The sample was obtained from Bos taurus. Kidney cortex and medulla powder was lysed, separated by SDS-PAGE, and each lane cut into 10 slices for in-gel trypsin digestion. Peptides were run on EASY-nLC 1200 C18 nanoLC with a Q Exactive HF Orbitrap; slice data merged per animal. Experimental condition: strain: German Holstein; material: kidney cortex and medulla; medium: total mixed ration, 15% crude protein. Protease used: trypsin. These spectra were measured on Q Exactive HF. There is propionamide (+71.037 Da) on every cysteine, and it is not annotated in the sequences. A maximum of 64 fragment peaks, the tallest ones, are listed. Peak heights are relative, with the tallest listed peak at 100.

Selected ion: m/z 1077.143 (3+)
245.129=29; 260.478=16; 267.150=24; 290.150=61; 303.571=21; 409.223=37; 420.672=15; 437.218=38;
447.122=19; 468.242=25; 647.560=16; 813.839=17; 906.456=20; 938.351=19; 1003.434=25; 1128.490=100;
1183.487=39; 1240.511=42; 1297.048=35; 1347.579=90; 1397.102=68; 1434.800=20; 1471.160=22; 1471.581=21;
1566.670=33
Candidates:
  AAFFVTLDETEQGYREEDPETSMDSYAK (strong)
Calculated monoisotopic mass: 3228.4081 Da
Backbone bonds with an ion: 8 of 27
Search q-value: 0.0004
Source protein: Carnitine O-palmitoyltransferase 1, muscle isoform (CPT1A, A0A3Q1M507)
Residues: 414-441
Order not fixed by the main ion series: A1-F3, D8-E11, Q12-D18, P19-D24, S25-K28
Peaks accounted for: b3 at 290.150 | a4 at 409.223 | b4 at 437.218 | y4 at 468.242 | y17++ at 1003.434 | y10 at 1128.490 | y21++ at 1240.511 | y22++ at 1297.048 | y23++ at 1347.579 | y24++ at 1397.102